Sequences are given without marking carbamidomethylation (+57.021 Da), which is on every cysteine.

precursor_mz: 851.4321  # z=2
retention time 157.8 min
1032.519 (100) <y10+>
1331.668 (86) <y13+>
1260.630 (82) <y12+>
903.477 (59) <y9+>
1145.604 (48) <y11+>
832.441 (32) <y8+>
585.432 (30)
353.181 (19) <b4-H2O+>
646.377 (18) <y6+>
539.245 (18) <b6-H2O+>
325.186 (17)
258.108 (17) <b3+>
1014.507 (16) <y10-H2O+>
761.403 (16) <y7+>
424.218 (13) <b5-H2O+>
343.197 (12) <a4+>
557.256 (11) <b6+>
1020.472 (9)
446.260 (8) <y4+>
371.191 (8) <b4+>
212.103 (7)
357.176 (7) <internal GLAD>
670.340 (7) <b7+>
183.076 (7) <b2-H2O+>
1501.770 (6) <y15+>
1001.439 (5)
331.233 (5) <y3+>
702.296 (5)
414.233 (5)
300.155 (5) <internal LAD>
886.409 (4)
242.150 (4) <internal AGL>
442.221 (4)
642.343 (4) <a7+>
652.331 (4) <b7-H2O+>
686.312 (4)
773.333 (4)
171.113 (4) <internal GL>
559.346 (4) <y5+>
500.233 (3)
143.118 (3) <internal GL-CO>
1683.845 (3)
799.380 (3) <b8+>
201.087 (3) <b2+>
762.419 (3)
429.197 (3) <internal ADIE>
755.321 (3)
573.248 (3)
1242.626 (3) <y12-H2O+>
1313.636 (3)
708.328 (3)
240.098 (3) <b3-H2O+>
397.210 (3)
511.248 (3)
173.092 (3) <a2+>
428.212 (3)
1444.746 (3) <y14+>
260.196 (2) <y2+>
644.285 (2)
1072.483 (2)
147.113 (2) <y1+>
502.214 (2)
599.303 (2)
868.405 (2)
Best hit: EAGLADIEAADSLDALK
Match confidence: 0.99
Modified residues: none
Chemical formula: C72H120N18O29
Monoisotopic mass: 1700.8469 Da
Precursor mass error: +1.6 ppm
Bond coverage: 15 of 16
Protein match: Phenylalanine--tRNA ligase alpha subunit (pheS, A0A857AAV6)
Protein's organism: Schaalia odontolytica
Precursor neutral mass: 1700.850 Da
Stretches of unproven order: E1-A2

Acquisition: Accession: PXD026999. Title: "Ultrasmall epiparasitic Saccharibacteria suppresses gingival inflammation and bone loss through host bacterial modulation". The analysed material came from Schaalia odontolytica. Recorded for this sample: material: cell wall; medium: brain heart infusion (BHI) broth; time: 24 h growth; extract: mutanolysin-released cell wall proteins. Enzyme: trypsin. The mass spectrometer was Orbitrap Fusion.